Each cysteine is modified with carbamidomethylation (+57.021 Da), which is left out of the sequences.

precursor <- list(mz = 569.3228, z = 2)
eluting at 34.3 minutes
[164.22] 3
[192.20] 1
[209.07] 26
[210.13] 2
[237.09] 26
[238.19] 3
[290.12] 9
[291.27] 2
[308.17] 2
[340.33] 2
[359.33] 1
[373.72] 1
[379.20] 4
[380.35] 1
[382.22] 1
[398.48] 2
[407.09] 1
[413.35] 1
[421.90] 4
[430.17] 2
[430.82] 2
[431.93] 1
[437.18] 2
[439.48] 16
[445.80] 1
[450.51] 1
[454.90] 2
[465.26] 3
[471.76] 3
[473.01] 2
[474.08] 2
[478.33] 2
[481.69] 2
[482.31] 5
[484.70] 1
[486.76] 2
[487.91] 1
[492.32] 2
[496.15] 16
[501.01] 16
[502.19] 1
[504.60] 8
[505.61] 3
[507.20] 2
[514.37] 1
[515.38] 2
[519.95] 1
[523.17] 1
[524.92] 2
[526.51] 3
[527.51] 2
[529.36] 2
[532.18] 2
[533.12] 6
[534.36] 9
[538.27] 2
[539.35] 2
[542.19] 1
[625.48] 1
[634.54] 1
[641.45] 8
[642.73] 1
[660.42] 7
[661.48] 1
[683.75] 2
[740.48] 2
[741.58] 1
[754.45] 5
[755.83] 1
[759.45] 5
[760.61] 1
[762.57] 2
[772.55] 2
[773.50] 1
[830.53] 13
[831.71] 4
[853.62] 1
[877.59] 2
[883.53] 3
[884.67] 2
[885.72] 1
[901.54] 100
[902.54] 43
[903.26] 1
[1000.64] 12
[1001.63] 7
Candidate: HVAAVRKDLE (confident, 99%)
Molecular formula: C49H84N16O15
Theoretical neutral mass: 1136.6302 Da
Mass error: +0.7 ppm
Share of listed intensity explained: 69%
From protein: Phospho-2-dehydro-3-deoxyheptonate aldolase, tyrosine-inhibited (aro4, Q9UT09)
Species: Schizosaccharomyces pombe
Residues whose order the peaks leave open: R6-K7
Peaks accounted for: y8+ (901.54), y8+ isotope (902.54), b2+ (237.09), a2+ (209.07), b8++ (439.48), b9++ (496.15), y9++ (501.01), y7+ (830.53), y9+ (1000.64), b3-H2O+ (290.12), y9+ isotope (1001.63), y5+ (660.42), y6+ (759.45), y7+ isotope (831.71), b4+ (379.20), y8-H2O+ (883.53), b5+ (478.33), b7+ (762.57), y8-H2O+ isotope (884.67), y6+ isotope (760.61), y5+ isotope (661.48), b4+ isotope (380.35)

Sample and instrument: The biological material was derived from Schizosaccharomyces pombe OY26. Sample details: strain: oy26; material: whole cell lysate; extract: in-gel digest with GluC. Cleaved with Glu-C. Precursors were fragmented using CID; instrument: LTQ Orbitrap Elite. Fragments were measured at unit resolution, so match them within 0.5 m/z.